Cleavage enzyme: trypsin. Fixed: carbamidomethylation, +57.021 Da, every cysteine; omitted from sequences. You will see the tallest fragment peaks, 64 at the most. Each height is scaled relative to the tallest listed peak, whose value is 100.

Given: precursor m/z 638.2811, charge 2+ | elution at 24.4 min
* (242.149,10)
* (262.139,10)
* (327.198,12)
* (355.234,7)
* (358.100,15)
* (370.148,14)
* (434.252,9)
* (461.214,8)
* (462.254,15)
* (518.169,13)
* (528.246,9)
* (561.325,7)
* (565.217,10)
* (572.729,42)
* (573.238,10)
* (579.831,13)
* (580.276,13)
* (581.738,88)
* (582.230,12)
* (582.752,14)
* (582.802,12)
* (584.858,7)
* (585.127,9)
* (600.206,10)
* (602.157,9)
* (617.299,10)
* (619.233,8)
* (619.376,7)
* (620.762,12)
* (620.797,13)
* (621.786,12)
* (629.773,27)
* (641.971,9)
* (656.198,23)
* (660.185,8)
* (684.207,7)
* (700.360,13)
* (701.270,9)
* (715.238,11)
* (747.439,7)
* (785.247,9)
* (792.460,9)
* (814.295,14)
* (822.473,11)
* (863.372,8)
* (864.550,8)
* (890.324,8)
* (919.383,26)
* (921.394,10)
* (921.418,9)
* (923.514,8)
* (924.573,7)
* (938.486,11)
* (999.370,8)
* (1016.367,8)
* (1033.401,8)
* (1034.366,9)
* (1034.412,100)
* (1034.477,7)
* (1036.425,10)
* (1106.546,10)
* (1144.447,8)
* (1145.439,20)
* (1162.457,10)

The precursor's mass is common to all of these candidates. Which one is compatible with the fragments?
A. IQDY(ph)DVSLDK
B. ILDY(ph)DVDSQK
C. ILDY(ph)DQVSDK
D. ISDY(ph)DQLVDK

(A)
b and y ions matched to peaks: 11 for A, 2 for B, 3 for C and 3 for D.

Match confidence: near certain, 99%
Annotation:
| m/z | ion |
|---|---|
| 262.139 | y2 |
| 462.254 | y4 |
| 561.325 | y5 |
| 919.383 | y7 |
| 1034.412 | y8 |
| 1162.457 | y9 |
| 581.738 | y9++ |
| 242.149 | b2 |
| 600.206 | b4 |
| 715.238 | b5 |
| 814.295 | b6 |
| 1144.447 | y9-H2O |
| 1145.439 | y9-NH3 |
| 572.729 | y9-H2O++ |
| 629.773 | parent-NH3++ |